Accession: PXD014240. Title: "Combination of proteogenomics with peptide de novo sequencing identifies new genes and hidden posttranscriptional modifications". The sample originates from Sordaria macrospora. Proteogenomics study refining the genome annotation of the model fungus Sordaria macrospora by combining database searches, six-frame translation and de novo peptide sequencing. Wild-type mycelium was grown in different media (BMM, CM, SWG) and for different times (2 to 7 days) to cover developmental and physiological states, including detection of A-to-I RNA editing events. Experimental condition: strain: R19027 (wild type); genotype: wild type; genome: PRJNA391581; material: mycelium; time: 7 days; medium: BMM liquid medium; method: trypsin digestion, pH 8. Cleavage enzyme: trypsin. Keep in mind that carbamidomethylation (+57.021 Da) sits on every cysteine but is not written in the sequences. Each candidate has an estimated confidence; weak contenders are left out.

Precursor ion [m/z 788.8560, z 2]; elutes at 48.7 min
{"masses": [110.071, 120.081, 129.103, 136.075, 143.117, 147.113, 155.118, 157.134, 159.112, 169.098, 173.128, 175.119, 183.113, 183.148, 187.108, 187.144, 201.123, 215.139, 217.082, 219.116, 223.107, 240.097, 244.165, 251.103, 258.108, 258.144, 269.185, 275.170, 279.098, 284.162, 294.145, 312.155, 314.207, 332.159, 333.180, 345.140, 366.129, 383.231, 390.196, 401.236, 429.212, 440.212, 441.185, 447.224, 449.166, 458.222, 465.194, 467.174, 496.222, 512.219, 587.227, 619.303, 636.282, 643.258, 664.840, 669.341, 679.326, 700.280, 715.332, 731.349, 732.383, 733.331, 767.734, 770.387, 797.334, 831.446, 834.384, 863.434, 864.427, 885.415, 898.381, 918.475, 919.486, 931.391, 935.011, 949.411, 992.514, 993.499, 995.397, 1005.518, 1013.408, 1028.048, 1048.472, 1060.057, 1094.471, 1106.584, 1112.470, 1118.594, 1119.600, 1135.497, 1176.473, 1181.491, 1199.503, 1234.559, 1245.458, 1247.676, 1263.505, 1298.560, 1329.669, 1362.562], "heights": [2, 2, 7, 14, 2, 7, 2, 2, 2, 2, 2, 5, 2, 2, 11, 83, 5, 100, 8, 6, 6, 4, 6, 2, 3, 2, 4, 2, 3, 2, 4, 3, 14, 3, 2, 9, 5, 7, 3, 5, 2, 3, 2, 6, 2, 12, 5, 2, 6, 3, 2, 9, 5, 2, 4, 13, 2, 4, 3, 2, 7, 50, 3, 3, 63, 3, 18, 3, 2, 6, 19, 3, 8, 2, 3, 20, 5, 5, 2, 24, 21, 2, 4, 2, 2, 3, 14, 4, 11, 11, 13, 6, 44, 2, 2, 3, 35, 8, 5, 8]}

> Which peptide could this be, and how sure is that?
{"TLVSYDTPGMAM(+15.99)M(+15.99)K": "90%", "TLVSYDTPGM(+15.99)AMM(+15.99)K": "5%"}

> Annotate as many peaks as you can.
  215.139 b2
  187.144 a2
  797.334 y7
  733.331 y7-CH4SO
  1199.503 y11-CH4SO
  1263.505 y11
  1013.408 y9
  949.411 y9-CH4SO
  898.381 y8
  834.384 y8-CH4SO
  1112.470 y10-CH4SO
  136.075 imm Y
  314.207 b3
  1176.473 y10
  187.108 VS internal
  217.082 DT internal
  1362.562 y12
  383.231 b4-H2O
  129.103 y1-H2O
  147.113 y1
  223.107 SY-CO internal
  401.236 b4
  366.129 SYD internal
  636.282 y6-CH4SO
  465.194 VSYD internal
  700.280 y6
  294.145 y2
  512.219 y4
  279.098 YD internal
  159.112 VS-CO internal
  995.397 y9-H2O
  643.258 y5
  467.174 SYDT internal
  679.326 b6
  251.103 SY internal
  169.098 VS-H2O internal
  441.185 y3

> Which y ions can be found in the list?
y1, y2, y3, y4, y5, y6, y7, y8, y9, y10, y11 and y12.

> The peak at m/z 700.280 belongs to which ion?
You are looking at y6 at m/z 700.280, which corresponds to the last 6 residues (GMAMMK), charge 1+.

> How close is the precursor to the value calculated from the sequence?
Taking 788.8564 as the calculated m/z, the error equals -0.5 ppm.

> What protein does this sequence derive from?
chitinase (SMACR_06074, A0A8S8ZG41), residues 450 to 463.